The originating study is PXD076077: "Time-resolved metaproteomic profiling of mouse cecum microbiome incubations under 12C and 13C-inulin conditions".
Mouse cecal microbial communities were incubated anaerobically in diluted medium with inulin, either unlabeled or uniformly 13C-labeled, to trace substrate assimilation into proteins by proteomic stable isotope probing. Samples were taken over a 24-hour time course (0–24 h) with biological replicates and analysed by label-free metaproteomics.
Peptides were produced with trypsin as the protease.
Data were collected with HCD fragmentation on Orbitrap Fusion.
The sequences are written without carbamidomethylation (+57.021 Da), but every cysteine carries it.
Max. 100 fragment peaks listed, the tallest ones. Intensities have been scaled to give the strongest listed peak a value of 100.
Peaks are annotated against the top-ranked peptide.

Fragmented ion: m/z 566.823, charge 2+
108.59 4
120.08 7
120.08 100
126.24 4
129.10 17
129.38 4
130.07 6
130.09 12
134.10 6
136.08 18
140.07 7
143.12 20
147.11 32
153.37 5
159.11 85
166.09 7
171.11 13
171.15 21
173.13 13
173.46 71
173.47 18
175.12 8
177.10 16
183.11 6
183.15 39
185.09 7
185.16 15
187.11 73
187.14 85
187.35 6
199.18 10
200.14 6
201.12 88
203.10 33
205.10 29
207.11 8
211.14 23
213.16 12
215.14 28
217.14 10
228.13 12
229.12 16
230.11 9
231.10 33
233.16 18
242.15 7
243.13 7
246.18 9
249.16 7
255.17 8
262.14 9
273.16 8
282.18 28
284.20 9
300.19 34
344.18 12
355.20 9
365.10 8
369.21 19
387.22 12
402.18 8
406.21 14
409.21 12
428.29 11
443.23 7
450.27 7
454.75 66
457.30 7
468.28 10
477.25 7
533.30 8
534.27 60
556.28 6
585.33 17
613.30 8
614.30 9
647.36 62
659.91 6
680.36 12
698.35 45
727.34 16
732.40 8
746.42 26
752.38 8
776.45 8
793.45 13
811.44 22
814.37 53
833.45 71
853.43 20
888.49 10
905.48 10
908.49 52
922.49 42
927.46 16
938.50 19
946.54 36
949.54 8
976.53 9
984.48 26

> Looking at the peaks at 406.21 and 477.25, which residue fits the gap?
Delta = 71.04; match: alanine (A) (residue mass 71.04).

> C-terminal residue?
Lysine, written K.

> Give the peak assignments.
  129.10 y1-H2O
  130.09 y1-NH3
  147.11 y1
  159.11 a2
  187.11 b2
  242.15 internal LGA
  246.18 y2
  282.18 b3-H2O
  300.19 b3
  369.21 b4-H2O
  387.22 b4
  402.18 internal LGAC
  406.21 y3
  468.28 b5-H2O
  477.25 y4
  534.27 y5
  647.36 y6
  746.42 y7
  833.45 y8
  946.54 y9

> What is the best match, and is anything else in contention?
1) SVLSVLGACVK	99%
Likely co-fragmented peptide: FGISNGFFDK (2+, m/z 566.28): b2 205.10, y2 262.14, y3 409.21, y4 556.28, y5 613.30, y6 727.34, y7 814.37, y8 927.46, y9 984.48